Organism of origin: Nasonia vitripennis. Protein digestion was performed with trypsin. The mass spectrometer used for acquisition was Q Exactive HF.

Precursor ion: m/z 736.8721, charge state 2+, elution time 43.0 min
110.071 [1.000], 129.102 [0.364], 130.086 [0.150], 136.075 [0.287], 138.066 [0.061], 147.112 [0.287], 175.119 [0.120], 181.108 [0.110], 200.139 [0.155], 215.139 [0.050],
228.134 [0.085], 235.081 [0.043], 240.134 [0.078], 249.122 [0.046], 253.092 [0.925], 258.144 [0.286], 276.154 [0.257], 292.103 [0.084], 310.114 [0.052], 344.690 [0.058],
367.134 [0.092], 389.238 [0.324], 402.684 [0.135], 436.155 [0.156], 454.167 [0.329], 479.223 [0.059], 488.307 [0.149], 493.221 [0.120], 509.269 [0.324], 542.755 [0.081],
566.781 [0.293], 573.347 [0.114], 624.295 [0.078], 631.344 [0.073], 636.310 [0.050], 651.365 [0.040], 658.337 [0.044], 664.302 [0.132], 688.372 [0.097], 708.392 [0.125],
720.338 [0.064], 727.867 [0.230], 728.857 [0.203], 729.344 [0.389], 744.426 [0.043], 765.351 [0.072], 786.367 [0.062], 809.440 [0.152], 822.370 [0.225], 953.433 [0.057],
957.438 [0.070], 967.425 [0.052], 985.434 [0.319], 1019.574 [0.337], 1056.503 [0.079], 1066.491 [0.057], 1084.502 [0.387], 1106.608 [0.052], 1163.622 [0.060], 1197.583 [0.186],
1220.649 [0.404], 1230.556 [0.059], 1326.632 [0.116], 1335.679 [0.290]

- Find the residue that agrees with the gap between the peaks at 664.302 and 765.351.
  Difference 101.049, in line with threonine (T) (residue mass 101.048).

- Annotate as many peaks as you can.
  147.112 = y1, 276.154 = y2, 389.238 = y3, 488.307 = y4, 651.365 = y5, 708.392 = y6, 809.440 = y7, 1019.574 = y9, 1106.608 = y10, 1163.622 = y11, 1220.649 = y12, 1335.679 = y13, 253.092 = b2, 310.114 = b3, 367.134 = b4, 454.167 = b5, 664.302 = b7, 765.351 = b8, 822.370 = b9, 985.434 = b10, 493.221 = b10++, 1084.502 = b11, 542.755 = b11++, 1197.583 = b12, 1326.632 = b13, 129.102 = y1-H2O, 130.086 = y1-NH3, 258.144 = y2-H2O, 235.081 = b2-H2O, 292.103 = b3-H2O, 436.155 = b5-H2O, 402.684 = b9-H2O++, 967.425 = b10-H2O, 1066.491 = b11-H2O, 636.310 = a7, 957.438 = a10, 1056.503 = a11, 727.867 = precursor-H2O++, 215.139 = int. IT, 631.344 = int. PITGYV, 110.071 = immonium H, 136.075 = immonium Y

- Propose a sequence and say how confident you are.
  HDGGSPITGYVIEK
Certainty: 99%
Other contenders: none close

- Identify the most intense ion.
  Ion: immonium H. m/z: 110.071. Corresponds to the immonium ion of histidine.